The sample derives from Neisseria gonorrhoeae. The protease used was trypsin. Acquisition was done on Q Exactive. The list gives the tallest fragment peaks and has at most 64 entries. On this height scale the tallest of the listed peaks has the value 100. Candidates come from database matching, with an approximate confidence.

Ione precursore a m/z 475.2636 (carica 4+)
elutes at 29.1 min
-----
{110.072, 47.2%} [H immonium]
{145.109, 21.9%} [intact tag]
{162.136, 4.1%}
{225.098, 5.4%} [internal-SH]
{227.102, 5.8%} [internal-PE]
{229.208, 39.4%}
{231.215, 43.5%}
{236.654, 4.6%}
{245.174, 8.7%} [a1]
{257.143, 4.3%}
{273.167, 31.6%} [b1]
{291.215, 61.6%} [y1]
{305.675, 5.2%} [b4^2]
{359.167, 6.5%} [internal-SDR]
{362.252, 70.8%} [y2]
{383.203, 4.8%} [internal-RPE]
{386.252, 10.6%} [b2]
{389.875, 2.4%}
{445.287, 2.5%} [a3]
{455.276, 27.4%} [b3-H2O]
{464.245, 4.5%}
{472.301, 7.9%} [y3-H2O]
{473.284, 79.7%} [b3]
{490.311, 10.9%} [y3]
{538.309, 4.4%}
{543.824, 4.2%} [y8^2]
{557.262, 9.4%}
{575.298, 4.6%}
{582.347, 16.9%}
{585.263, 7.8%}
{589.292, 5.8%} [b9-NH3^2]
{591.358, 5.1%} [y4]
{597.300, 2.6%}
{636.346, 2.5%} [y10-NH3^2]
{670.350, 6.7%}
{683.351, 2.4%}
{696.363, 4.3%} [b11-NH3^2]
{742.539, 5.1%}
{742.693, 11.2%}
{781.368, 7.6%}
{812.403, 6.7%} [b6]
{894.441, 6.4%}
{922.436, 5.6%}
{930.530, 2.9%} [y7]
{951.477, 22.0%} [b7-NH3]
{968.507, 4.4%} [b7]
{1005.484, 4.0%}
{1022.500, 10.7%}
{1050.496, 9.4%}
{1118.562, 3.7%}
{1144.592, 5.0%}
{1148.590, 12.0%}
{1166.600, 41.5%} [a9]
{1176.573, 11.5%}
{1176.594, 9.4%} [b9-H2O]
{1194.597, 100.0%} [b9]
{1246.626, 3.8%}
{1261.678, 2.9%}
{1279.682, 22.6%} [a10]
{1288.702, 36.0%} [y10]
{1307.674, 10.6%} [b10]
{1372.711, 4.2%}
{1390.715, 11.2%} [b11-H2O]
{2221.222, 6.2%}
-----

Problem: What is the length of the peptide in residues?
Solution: Residues: 14.

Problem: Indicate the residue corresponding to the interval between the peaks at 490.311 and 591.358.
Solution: With a residue mass of 101.048, threonine (T) matches the gap of 101.047.

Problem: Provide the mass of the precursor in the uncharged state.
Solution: By the relation M = (m/z − 1.00728) × 4, M is 1897.025 Da.

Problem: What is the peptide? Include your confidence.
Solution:
#1 [iTRAQ4plex]-QLSHSDRPELTQAK[iTRAQ4plex], 99%

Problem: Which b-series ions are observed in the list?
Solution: b1, b2, b3, b4, b6, b7, b9 and b10.

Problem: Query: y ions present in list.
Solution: y1, y2, y3, y4, y7, y8 and y10.

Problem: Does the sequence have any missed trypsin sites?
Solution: Missed cleavages: none.

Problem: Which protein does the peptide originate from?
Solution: EtfA protein (etfA, A0AB74EAS9), residues 181 to 194.